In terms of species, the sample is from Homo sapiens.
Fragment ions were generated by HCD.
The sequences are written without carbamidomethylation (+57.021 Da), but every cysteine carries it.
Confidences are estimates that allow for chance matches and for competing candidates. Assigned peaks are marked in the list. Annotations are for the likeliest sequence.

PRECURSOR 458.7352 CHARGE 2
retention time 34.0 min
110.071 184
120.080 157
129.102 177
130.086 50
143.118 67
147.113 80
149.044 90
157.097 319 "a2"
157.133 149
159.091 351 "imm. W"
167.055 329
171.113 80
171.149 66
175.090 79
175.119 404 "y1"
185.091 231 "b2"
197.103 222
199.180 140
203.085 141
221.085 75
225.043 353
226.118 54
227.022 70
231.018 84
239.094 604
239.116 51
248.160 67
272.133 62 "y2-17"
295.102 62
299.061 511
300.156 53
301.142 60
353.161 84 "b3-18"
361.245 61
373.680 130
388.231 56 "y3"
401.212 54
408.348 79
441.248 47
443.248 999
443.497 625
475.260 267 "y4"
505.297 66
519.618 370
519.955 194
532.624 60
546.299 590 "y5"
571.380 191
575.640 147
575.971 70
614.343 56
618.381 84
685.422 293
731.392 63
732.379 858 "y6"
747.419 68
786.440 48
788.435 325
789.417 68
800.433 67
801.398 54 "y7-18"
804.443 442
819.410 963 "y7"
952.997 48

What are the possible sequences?
PSWASVNR - 99%

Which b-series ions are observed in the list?
b2.

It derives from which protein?
ARF GTPase-activating protein GIT2 (GIT2, Q14161), residues 19 to 26.